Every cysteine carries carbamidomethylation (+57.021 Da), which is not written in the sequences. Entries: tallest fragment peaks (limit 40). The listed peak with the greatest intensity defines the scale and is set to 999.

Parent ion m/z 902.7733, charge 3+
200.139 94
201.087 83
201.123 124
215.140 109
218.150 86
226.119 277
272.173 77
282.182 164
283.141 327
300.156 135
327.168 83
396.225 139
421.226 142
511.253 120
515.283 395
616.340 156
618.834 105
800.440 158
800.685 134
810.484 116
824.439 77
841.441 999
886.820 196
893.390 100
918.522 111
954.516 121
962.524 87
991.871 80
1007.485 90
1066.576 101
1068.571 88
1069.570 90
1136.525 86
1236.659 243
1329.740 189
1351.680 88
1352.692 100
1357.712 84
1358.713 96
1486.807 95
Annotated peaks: 200.139 = y2-H2O | 201.087 = internal AE | 201.123 = y2-NH3 | 215.140 = internal TI | 218.150 = y2 | 226.119 = internal PQ | 283.141 = internal PAN | 300.156 = b3 | 327.168 = internal PQT | 396.225 = internal PANL | 421.226 = y8^2 | 515.283 = y5 | 618.834 = y12^2 | 841.441 = y8 | 893.390 = b8 | 1068.571 = y10 | 1069.570 = y10 M+1 | 1236.659 = y12 | 1351.680 = y13 | 1352.692 = y13 M+1
First choice: AVEMNANYFTTIDPANLPQTPAEAK
Chance of being right: 90%
Modifications: none
Formula: C119H184N30O40S
Theoretical neutral mass: 2705.3007 Da
Matched intensity: 62%
Backbone bonds with an ion: 8 of 24
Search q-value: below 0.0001
Order not shown by the fragments: A1-E3, M4-Y8, F9-I12, P14-A15, N16-L17, P18-T20, P21-E23, A24-K25

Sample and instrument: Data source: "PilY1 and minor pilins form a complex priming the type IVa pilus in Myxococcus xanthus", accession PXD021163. The origin of the sample is Myxococcus xanthus DK 1622. Sample conditions: strain: DK1622 derivative. The protease here was trypsin. The spectra were recorded on Q Exactive.